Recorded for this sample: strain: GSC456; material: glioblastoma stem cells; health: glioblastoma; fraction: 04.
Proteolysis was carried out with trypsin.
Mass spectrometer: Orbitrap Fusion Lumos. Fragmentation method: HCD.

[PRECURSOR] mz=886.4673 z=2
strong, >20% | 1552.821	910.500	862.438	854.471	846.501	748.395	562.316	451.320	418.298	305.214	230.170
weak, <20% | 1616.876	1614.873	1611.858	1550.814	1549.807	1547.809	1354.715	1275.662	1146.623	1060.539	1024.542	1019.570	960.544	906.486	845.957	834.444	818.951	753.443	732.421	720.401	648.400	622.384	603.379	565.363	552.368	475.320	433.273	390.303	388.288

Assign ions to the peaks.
{"451.320": "y1", "565.363": "y2", "910.500": "y5", "1024.542": "y6", "433.273": "b1", "562.316": "b2", "748.395": "b3", "862.438": "b4", "1060.539": "b6", "648.400": "y3-CH4SO", "846.501": "y5-CH4SO", "960.544": "y6-CH4SO", "1146.623": "y7-CH4SO", "1275.662": "y8-CH4SO", "720.401": "a3", "834.444": "a4", "854.471": "parent-CH4SO++", "305.214": "intact tag"}

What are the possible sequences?
  [TMTpro]-QEWNPTM[Oxidation]NK[TMTpro] (firm, 99%)

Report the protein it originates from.
Biorientation of chromosomes in cell division protein 1 (BOD1, Q96IK1), residues 100 to 108.

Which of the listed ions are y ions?
y1, y2, y5 and y6.